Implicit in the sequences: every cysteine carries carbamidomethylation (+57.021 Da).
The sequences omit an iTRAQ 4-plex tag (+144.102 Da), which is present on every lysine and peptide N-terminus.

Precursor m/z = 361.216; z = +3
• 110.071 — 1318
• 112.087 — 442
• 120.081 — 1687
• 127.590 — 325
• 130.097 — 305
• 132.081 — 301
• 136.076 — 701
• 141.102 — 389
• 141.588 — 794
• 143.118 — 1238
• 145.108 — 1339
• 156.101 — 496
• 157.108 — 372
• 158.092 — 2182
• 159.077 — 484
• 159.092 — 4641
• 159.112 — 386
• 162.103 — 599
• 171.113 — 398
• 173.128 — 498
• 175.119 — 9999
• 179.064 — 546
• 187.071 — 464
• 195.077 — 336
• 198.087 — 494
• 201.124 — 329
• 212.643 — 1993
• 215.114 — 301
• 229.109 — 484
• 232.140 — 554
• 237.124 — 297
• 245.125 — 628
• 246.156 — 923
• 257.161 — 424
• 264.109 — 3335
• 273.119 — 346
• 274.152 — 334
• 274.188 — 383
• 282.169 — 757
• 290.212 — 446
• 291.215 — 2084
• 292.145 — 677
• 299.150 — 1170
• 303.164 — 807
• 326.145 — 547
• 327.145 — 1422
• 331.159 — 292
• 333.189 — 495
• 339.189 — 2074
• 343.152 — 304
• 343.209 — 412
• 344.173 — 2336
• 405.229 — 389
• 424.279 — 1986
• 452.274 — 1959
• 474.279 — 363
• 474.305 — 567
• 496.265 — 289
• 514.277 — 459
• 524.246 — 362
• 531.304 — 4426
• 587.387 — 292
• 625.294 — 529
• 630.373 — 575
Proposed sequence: HGLVGLWR
Confidence: 98%
PTMs: only the fixed ones | Calculated monoisotopic mass: 1080.6314 Da | Bonds covered: 6 of 7 | From protein: Solute carrier family 25 member 35 (Slc25a35, Q5SWT3) | Organism: Mus musculus | Order not shown by the fragments: L6-W7
Annotated peaks: 175.119 -> y1, 159.092 -> immonium W, 531.304 -> y4, 344.173 -> y2-NH3, 158.092 -> y1-NH3, 339.189 -> b2, 424.279 -> a3, 452.274 -> b3, 145.108 -> tag ion, 110.071 -> immonium H, 143.118 -> internal-GL-CO, 141.588 -> b1 2+, 282.169 -> b1, 630.373 -> y5, 514.277 -> y4-NH3, 112.087 -> immonium R-NH3, 171.113 -> internal-GL, 157.108 -> y1-H2O, 474.279 -> y3

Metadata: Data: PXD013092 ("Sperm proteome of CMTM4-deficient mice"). The sample comes from Mus musculus. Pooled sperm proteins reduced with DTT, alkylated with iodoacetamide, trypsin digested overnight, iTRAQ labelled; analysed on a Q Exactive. Sample conditions: material: sperm; itraq mix: Cmtm4 knockout and wild type. Protease for the digest: trypsin. Which instrument? Q Exactive.